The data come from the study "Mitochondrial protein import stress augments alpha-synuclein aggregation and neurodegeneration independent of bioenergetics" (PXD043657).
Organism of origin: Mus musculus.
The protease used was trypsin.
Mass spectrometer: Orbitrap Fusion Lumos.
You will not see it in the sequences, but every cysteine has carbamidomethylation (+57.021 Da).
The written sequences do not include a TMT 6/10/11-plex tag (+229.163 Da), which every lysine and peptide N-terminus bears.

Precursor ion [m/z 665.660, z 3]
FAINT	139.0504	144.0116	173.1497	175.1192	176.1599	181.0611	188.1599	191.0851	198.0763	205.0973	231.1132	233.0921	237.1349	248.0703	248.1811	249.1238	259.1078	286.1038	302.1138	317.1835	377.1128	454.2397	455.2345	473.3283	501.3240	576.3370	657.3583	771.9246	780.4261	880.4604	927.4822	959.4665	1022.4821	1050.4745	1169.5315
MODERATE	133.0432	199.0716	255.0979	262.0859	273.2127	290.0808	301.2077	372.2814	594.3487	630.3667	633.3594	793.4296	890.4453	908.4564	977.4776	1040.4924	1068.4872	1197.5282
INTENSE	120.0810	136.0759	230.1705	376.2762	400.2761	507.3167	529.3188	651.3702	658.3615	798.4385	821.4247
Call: AVEEYSCEFGSMK - 99%
PTMs: only the fixed ones
Molecular formula: C81[13C]8H137N17[15N]2O28S2
Monoisotopic mass: 1993.9531 Da
Intensity explained: 89%
Order not fixed by the main ion series: none
Matched peaks: 376.2762 y1 +K | 507.3167 y2 +M | 594.3487 y3 +S | 651.3702 y4 +G | 798.4385 y5 +F | 927.4822 y6 +E | 301.2077 b1 +A | 400.2761 b2 +V | 529.3188 b3 +E | 658.3615 b4 +E | 821.4247 b5 +Y | 908.4564 b6 +S | 1068.4872 b7 +C | 1197.5282 b8 +E | 576.3370 y3-H2O | 633.3594 y4-H2O | 317.1835 y4-H2O^2 | 780.4261 y5-H2O | 455.2345 y6-H2O^2 | 890.4453 b6-H2O | 1050.4745 b7-H2O | 273.2127 a1 | 372.2814 a2 | 501.3240 a3 | 630.3667 a4 | 793.4296 a5 | 880.4604 a6 | 1040.4924 a7 | 1169.5315 a8 | 205.0973 internal FG | 248.0703 internal SC | 262.0859 internal CE-CO | 290.0808 internal CE | 377.1128 internal SCE | 120.0810 immonium F | 133.0432 immonium C(cam) | 136.0759 immonium Y | 230.1705 tag ion